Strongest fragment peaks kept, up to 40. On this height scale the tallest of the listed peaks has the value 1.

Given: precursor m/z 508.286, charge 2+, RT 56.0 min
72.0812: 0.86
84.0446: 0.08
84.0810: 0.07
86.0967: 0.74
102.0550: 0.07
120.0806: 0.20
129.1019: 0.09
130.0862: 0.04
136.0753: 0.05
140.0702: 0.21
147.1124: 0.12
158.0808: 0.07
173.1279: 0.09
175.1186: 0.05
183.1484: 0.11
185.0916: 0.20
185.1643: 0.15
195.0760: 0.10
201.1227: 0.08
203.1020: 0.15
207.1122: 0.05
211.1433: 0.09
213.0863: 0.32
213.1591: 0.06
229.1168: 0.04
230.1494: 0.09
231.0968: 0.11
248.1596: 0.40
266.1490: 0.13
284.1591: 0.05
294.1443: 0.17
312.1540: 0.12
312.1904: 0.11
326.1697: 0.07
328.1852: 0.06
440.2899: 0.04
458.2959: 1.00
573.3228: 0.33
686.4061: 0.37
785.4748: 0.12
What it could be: {"ETVLDPITK": "very strong, 99%"}
Modifications: none; Molecular formula: C45H78N10O16; Share of listed intensity explained: 82%; Protein: Reduced viability upon starvation protein 161 (RVS161, P25343); Protein positions: 114-122; Neutral mass: 1014.557 Da; Residues the ladder does not order: E1-T2, P6-I7
Fragment ions: [(147.1124, "y1"), (248.1596, "y2"), (458.2959, "y4"), (573.3228, "y5"), (686.4061, "y6"), (785.4748, "y7"), (231.0968, "b2"), (129.1019, "y1-H2O"), (130.0862, "y1-NH3"), (230.1494, "y2-H2O"), (440.2899, "y4-H2O"), (213.0863, "b2-H2O"), (312.1540, "b3-H2O"), (102.0550, "a1"), (203.1020, "a2"), (173.1279, "internal-TV-CO"), (183.1484, "internal-PI-CO"), (185.1643, "internal-VL-CO"), (201.1227, "internal-TV"), (211.1433, "internal-PI"), (213.1591, "internal-VL"), (229.1168, "internal-LD"), (312.1904, "internal-PIT"), (326.1697, "internal-LDP"), (328.1852, "internal-VLD"), (72.0812, "imm V"), (84.0446, "imm E-H2O"), (84.0810, "imm K-NH3"), (86.0967, "imm L/I")]

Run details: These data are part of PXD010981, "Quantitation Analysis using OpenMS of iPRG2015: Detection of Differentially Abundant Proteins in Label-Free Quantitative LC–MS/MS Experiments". In terms of species, the sample is from Saccharomyces cerevisiae. Sample conditions: strain: S288c (ATCC 204508); material: tryptic digest of whole cells with spiked-in protein digests; spike-in mixture: sample 1. Proteins were proteolysed with trypsin. Precursors were fragmented using HCD; instrument: Q Exactive.